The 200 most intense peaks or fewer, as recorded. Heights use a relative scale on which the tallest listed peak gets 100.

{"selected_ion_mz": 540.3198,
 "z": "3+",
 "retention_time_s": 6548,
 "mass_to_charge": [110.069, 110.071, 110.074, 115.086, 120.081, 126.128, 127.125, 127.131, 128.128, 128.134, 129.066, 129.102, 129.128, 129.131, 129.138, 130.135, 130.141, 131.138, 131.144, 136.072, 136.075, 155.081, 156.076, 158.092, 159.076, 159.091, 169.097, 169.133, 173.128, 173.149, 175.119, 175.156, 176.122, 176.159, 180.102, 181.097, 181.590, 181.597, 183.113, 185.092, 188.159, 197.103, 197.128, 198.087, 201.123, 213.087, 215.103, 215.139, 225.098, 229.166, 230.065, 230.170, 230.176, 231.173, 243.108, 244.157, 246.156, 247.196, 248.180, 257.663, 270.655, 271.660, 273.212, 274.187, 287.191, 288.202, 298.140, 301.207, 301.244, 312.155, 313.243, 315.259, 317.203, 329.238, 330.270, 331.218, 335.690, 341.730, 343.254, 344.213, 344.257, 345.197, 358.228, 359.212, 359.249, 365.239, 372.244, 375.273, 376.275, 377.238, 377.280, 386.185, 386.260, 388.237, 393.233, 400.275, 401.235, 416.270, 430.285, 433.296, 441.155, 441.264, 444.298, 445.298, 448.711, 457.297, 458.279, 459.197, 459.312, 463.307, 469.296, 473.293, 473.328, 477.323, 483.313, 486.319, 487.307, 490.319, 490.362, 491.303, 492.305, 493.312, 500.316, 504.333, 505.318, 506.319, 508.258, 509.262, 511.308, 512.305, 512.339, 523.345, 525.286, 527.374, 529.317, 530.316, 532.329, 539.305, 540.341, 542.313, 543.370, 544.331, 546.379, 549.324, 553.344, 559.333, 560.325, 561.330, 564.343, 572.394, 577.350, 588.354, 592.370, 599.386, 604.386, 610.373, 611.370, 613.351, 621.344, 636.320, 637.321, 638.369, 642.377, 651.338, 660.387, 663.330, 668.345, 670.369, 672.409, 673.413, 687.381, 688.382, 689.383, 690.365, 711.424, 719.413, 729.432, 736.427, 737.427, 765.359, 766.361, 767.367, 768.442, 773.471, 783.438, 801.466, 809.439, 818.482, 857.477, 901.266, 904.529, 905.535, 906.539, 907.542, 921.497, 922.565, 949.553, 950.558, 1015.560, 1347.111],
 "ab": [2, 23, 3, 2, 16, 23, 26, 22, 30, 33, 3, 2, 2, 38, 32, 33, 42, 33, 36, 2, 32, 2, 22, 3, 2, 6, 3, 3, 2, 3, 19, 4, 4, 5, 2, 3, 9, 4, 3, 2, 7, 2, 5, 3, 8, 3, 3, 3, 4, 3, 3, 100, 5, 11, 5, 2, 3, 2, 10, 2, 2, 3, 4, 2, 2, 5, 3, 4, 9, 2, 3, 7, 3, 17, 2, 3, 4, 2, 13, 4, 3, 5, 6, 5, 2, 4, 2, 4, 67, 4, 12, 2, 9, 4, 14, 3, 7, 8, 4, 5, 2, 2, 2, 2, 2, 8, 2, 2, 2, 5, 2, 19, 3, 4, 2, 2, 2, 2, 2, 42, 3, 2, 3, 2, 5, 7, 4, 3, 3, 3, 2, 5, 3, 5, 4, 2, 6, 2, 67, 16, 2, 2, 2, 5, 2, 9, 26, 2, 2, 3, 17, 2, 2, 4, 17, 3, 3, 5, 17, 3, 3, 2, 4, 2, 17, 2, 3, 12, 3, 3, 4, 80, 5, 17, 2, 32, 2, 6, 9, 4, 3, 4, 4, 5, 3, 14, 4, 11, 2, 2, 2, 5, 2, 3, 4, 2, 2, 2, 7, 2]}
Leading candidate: [TMT6plex]-VSGSQIVDIDK[TMT6plex]
Assignment confidence: 99%
Mods: a TMT 6/10/11-plex tag on the N-terminus and a TMT 6/10/11-plex tag on K11
Chemical formula: C65[13C]8H125N15[15N]2O23
Monoisotopic mass: 1617.9343 Da
Cleavages seen: 10 of 10
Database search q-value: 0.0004
Precursor neutral mass: 1617.938 Da
Residues whose order the peaks leave open: none
Fragment assignments: 376.275: y1, 491.303: y2, 246.156: y2^2, 604.386: y3, 719.413: y4, 818.482: y5, 329.238: b1, 416.270: b2, 473.293: b3, 560.325: b4, 688.382: b5, 801.466: b6, 1015.560: b8, 359.249: y1-17, 401.235: y5-17^2, 542.313: b4-18, 670.369: b5-18, 301.244: a1, 445.298: a3, 532.329: a4, 660.387: a5, 773.471: a6, 230.170: whole tag, 126.128: reporter ion, 127.125: reporter ion, 127.131: reporter ion, 128.128: reporter ion, 128.134: reporter ion, 129.128: reporter ion, 129.131: reporter ion, 129.138: reporter ion, 130.135: reporter ion, 130.141: reporter ion, 131.138: reporter ion, 131.144: reporter ion, 231.173: whole tag isotope, 377.280: y1 isotope, 492.305: y2 isotope, 493.312: y2 2nd isotope, 561.330: b4 isotope, 689.383: b5 isotope

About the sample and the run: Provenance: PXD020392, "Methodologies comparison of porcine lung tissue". Source species: Sus scrofa domesticus. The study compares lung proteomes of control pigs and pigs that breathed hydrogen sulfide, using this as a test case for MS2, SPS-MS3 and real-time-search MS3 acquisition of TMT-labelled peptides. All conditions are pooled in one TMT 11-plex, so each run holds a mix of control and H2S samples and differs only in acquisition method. Sample conditions: material: lung tissue; tmt mix: control and hydrogen sulfide inhalation lung samples; fraction: fraction 4. Digestion of the proteins employed trypsin. The measurements used Orbitrap Fusion Lumos as the mass spectrometer and HCD for fragmentation.